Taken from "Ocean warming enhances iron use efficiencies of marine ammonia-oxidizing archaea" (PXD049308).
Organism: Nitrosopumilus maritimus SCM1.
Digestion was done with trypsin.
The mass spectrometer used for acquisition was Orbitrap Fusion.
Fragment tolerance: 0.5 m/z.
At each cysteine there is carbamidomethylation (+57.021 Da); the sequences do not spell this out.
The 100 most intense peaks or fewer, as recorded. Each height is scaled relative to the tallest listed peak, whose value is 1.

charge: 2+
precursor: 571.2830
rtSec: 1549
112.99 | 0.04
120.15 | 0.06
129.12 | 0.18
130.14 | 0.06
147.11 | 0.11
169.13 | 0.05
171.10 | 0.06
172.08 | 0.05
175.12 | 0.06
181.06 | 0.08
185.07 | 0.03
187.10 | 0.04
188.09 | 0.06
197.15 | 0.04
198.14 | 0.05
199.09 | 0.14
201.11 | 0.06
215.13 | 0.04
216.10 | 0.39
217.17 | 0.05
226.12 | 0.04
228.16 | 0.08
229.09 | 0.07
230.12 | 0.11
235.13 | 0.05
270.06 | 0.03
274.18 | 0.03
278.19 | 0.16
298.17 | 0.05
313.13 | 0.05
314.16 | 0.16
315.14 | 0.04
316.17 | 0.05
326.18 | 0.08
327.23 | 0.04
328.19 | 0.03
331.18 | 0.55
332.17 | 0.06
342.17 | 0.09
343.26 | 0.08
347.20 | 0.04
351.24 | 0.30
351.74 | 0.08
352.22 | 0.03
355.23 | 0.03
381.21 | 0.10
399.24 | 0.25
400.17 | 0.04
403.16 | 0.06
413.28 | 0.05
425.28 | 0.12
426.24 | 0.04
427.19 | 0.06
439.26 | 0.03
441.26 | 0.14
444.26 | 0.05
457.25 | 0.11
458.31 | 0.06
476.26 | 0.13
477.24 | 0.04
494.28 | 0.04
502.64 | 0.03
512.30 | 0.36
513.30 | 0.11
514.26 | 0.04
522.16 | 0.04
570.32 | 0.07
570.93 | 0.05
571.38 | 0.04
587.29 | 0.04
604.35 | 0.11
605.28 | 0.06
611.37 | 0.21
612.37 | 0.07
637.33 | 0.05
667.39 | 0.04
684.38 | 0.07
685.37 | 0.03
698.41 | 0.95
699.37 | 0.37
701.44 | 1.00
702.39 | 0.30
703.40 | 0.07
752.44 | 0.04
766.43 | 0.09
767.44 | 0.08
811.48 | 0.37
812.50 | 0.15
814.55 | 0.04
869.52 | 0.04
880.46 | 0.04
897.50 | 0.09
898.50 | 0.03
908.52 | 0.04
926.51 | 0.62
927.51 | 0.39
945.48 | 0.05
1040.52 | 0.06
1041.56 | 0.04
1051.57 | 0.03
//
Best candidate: TNDLSVSFMK, probability 99%
Chemical formula: C49H80N12O17S
Mass error: +2.6 ppm
Share of listed intensity explained: 49%
Residues whose order the peaks leave open: none
Peak annotations:
698.41 y6+
926.51 y8+
331.18 b3+
216.10 b2+
927.51 y8+ isotope
699.37 y6+ isotope
811.48 y7+
512.30 y4+
611.37 y5+
129.12 y1-H2O+
314.16 b3-NH3+
278.19 y2+
812.50 y7+ isotope
199.09 b2-NH3+
425.28 y3+
147.11 y1+
188.09 a2+
427.19 b4-NH3+
120.15 immonium F
1040.52 y9+
444.26 b4+
313.13 b3-H2O+
198.14 b2-H2O+
1041.56 y9+ isotope
494.28 y4-H2O+
908.52 y8-H2O+